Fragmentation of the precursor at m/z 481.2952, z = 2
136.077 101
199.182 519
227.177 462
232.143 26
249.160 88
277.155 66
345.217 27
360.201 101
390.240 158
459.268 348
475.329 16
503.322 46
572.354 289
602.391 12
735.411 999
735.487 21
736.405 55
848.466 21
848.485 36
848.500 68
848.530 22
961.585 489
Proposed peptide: LLYIVQGR, 99%
Mods: none; Formula: C45H76N12O11; Theoretical neutral mass: 960.5757 Da; Explained intensity: 95%; Termini: one end was not made by the enzyme
Fragment matches:
136.077 101 imm Y
199.182 519 a2
227.177 462 b2
232.143 26 y2
249.160 88 int LY-CO
277.155 66 int LY
345.217 27 none
360.201 101 y3
390.240 158 b3
459.268 348 y4
475.329 16 a4
503.322 46 b4
572.354 289 y5
602.391 12 b5
735.411 999 y6
735.487 21 none
736.405 55 none
848.466 21 none
848.485 36 none
848.500 68 y7
848.530 22 none
961.585 489 p

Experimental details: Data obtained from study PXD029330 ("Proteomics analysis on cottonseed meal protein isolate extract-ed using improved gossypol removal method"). The origin of the sample is Gossypium hirsutum. Recorded for this sample: material: cottonseed meal protein isolate; treatment: gossypol removal (phosphoric acid in ethanol). For digestion, trypsin was used. Analysis was carried out on TripleTOF 6600.